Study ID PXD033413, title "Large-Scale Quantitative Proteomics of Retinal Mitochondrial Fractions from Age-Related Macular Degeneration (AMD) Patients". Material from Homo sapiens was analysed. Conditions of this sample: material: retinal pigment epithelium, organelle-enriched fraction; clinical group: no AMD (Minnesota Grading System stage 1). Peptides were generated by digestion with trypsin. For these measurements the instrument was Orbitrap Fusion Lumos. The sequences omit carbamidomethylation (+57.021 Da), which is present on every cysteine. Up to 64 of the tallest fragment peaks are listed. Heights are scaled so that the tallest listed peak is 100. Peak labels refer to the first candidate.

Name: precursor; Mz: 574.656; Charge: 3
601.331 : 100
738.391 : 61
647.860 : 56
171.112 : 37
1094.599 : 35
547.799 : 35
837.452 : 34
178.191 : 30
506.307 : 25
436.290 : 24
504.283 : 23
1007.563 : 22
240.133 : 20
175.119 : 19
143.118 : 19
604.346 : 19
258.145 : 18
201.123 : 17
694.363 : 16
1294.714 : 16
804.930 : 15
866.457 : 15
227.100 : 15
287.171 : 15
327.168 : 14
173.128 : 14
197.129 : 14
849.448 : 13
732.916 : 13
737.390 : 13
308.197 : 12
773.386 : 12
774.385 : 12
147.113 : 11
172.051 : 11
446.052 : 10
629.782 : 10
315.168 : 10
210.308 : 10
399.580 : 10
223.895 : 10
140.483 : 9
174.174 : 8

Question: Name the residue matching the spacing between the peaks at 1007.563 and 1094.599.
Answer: That is a gap of 87.036, so it matches serine (S) (residue mass 87.032).

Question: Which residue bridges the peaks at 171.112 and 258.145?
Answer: The peaks are 87.033 apart, matching serine (S) with residue mass 87.032.

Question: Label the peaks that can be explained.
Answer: 175.119 (y1); 504.283 (y4); 601.331 (y5); 738.391 (y6); 837.452 (y7); 1007.563 (y9); 1094.599 (y10); 547.799 (y10^2); 604.346 (y11^2); 1294.714 (y12); 647.860 (y12^2); 732.916 (y14^2); 804.930 (y16^2); 171.112 (b2); 258.145 (b3); 315.168 (b4); 240.133 (b3-H2O); 143.118 (a2); 287.171 (a4); 173.128 (int LS-CO); 201.123 (int LS)

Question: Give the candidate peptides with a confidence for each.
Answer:
- LGSGLSLSGLVHPELSR (0.99)

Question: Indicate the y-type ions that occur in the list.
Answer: y1, y4, y5, y6, y7, y9, y10, y11, y12, y14 and y16.